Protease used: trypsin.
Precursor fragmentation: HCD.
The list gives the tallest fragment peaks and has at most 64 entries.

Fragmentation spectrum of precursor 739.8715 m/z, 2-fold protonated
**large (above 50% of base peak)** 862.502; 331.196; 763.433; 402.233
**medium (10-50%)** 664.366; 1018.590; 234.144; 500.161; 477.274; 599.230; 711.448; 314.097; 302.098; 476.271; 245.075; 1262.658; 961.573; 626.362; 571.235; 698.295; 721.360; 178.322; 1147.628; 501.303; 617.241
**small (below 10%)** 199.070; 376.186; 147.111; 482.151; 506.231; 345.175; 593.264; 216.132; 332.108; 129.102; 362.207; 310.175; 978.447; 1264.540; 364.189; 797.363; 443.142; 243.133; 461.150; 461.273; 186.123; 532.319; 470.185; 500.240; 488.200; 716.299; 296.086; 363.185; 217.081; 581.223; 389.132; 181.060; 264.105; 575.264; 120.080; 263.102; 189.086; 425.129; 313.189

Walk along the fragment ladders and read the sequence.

For precursor m/z 739.8715 and charge 2+: neutral mass 1477.728 Da.

y series, read from the C-terminus, starting from water plus a proton (19.018):
y1 147.111: +128.093 = K
y2 234.144: +87.033 = S
y3 331.196: +97.052 = P
y4 402.233: +71.037 = A
y5 501.303: +99.070 = V
y6 664.366: +163.063 = Y
y7 763.433: +99.067 = V
y8 862.502: +99.069 = V
y9 961.573: +99.071 = V
y10 1018.590: +57.017 = G
y11 1147.628: +129.038 = E
y12 1262.658: +115.030 = D
Remaining mass between the last y ion and MH+: 216.08 = a gap that fits D + T, or E + S (order open)

b series, read from the N-terminus, starting from a proton (1.007):
b2 217.081: +216.074 = a gap that fits D + T, or E + S (order open)
b3 332.108: +115.027 = D
b4 461.150: +129.042 = E
b? 617.241: +156.091 = a gap that fits R, or G + V (order open)
b? 716.299: +99.058 = V
b? 978.447: +262.148 = a gap that fits V + Y (order open)

These singly charged ions give only part of the sequence: <216.074>DEGVVVYVAPSK.

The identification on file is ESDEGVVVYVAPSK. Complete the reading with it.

The gap of 216.074 is ES, calculated 216.075.
The whole peptide comes to 1477.730 Da, against 1477.728 measured.

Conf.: near certain
Annotation: y1-H2O at 129.10 | y1 at 147.11 | a2 at 189.09 | b2-H2O at 199.07 | y2-H2O at 216.13 | b2 at 217.08 | y2 at 234.14 | int. DE at 245.08 | int. DEG at 302.10 | y3-H2O at 313.19 | b3-H2O at 314.10 | y3 at 331.20 | b3 at 332.11 | int. VVY at 362.21 | int. SDEG at 389.13 | y4 at 402.23 | b4-H2O at 443.14 | b4 at 461.15 | int. VVVY at 461.27 | b5-H2O at 500.16 | y5 at 501.30 | b6-H2O at 599.23 | b6 at 617.24 | y6 at 664.37 | b7-H2O at 698.30 | b7 at 716.30 | y7 at 763.43 | b8-H2O at 797.36 | y8 at 862.50 | y9 at 961.57 | b9 at 978.45 | y10 at 1018.59 | y11 at 1147.63 | y12 at 1262.66